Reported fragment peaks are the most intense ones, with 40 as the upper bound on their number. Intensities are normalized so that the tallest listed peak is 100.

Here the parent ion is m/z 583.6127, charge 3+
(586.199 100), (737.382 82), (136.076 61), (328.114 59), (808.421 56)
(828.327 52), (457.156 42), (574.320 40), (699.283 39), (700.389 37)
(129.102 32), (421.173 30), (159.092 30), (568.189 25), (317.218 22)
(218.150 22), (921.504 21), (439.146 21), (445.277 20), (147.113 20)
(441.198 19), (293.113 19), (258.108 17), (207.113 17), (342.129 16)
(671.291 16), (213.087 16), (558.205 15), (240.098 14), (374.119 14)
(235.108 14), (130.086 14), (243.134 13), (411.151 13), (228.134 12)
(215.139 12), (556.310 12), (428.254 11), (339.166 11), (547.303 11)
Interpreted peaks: y1-H2O 129.102, y1-NH3 130.086, imm Y 136.076, y1 147.113, internal-AY-CO 207.113, b2 213.087, internal-EI-CO 215.139, y2 218.150, internal-QV 228.134, internal-AY 235.108, internal-EQ-H2O 240.098, internal-EI 243.134, internal-EQ 258.108, internal-YE 293.113, y3 317.218, b3 328.114, internal-DEE 374.119, internal-YEQ 421.173, y4-NH3 428.254, b4-H2O 439.146, y4 445.277, b4 457.156, y5-H2O 556.310, a5 558.205, b5-H2O 568.189, y5 574.320, b5 586.199, a6 671.291, b6 699.283, y6 737.382, y7 808.421, b7 828.327, y8 921.504
Best candidate: PDDEEIELAYEQVAK, probability 0.99
Formula: C76H117N17O30; Theoretical neutral mass: 1747.8152 Da; Mass error: +0.6 ppm; Bond coverage: 13 of 14; Species: Homo sapiens; Precursor neutral mass: 1747.816 Da

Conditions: Source organism: Homo sapiens. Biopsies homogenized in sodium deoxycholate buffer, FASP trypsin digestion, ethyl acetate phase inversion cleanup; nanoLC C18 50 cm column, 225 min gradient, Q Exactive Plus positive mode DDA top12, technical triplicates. Experimental condition: material: colon mucosa biopsy (sigmoid); clinical group: ulcerative colitis (non-inflamed tissue); method: nanoLC C18, Q Exactive Plus, positive DDA, label-free. Precursor fragmentation: HCD.